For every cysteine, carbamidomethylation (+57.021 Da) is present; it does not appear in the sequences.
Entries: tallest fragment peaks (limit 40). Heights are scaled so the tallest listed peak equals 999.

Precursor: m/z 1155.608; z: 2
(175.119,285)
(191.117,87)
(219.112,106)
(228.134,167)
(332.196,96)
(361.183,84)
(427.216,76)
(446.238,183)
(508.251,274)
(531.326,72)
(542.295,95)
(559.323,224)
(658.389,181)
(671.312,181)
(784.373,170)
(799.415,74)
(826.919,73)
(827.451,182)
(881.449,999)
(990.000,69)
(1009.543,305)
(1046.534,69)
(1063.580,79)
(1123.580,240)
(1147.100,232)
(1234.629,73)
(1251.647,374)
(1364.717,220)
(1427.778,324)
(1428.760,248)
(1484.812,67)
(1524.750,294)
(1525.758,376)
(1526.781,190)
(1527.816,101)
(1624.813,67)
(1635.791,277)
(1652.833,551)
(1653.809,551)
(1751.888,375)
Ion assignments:
175.119,y1
191.117,a2
219.112,b2
228.134,int(LN)
332.196,b3
361.183,y3
446.238,b4
508.251,y4
531.326,a5
542.295,b5-NH3
559.323,b5
658.389,b6
671.312,y5
826.919,y13²⁺
881.449,y7
990.000,y16²⁺
1009.543,y8
1046.534,y17²⁺
1123.580,y9
1147.100,prec-NH3²⁺
1234.629,y10-NH3
1251.647,y10
1364.717,y11
1524.750,y12
1525.758,y12 isotope
1635.791,y13-NH3
1652.833,y13
1751.888,y14
Interpretation: AFLNLVQCIQNKPLYFADR
Confidence: 0.99
Other contenders: n/a
Formula: C106H164N28O28S; Calculated mass: 2309.1991 Da; Matched intensity: 76%; Protein: Annexin A2 (ANXA2, P07355); Organism: Homo sapiens; Stretches of unproven order: A1-F2, P13-L14, A17-D18

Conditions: This one is from Homo sapiens. Sample details: run type: fraction series; strain: MHCC97H; material: cells; health: hepatocellular carcinoma; method: Q Exactive, data-dependent LC-MS/MS; fraction: fraction 22. Tandem mass spectra were obtained by HCD.